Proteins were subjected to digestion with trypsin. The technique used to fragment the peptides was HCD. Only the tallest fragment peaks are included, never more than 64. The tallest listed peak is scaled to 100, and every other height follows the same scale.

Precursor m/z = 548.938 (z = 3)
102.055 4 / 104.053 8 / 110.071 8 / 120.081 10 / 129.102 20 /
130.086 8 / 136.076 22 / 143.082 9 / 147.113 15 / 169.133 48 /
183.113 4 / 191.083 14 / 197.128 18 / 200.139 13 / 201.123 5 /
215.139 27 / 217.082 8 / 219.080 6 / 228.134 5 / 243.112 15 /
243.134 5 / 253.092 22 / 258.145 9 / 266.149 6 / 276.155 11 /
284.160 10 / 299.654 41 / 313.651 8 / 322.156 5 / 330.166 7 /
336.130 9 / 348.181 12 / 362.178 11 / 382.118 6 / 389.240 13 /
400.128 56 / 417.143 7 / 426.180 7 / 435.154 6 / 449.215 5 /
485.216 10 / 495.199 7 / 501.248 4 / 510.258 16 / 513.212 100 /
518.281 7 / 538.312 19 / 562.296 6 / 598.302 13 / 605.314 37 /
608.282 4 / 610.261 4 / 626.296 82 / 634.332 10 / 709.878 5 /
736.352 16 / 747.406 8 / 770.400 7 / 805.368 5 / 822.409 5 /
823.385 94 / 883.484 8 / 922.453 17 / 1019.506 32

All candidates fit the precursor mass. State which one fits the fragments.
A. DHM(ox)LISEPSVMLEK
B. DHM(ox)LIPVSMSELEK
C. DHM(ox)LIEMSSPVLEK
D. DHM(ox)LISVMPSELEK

Answer: B, DHM(ox)LIPVSMSELEK. Tally of matched b and y ions: 10 for A, 17 for B, 10 for C and 12 for D.

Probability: 0.99
Identified fragments: 102.055 -> Imm-E, 104.053 -> Imm-M, 110.071 -> Imm-H, 129.102 -> y1-H2O, 130.086 -> y1-NH3, 147.113 -> y1, 169.133 -> internal PV-CO, 191.083 -> internal SM-CO, 197.128 -> internal PV, 215.139 -> internal EL-CO, 217.082 -> internal SE, 219.080 -> internal SM, 243.134 -> internal EL, 253.092 -> b2, 258.145 -> y2-H2O, 266.149 -> internal PVS-H2O, 276.155 -> y2, 284.160 -> internal PVS, 313.651 -> b5++, 330.166 -> internal SEL, 336.130 -> b3-CH4SO, 362.178 -> b6++, 382.118 -> b3-H2O, 389.240 -> y3, 400.128 -> b3, 435.154 -> internal SMSE, 449.215 -> b4-CH4SO, 485.216 -> a4, 495.199 -> b4-H2O, 510.258 -> y9++, 513.212 -> b4, 518.281 -> y4, 562.296 -> b5-CH4SO, 598.302 -> a5, 605.314 -> y5, 608.282 -> b5-H2O, 626.296 -> b5, 736.352 -> y6, 805.368 -> y7-H2O, 822.409 -> b7, 823.385 -> y7, 922.453 -> y8, 1019.506 -> y9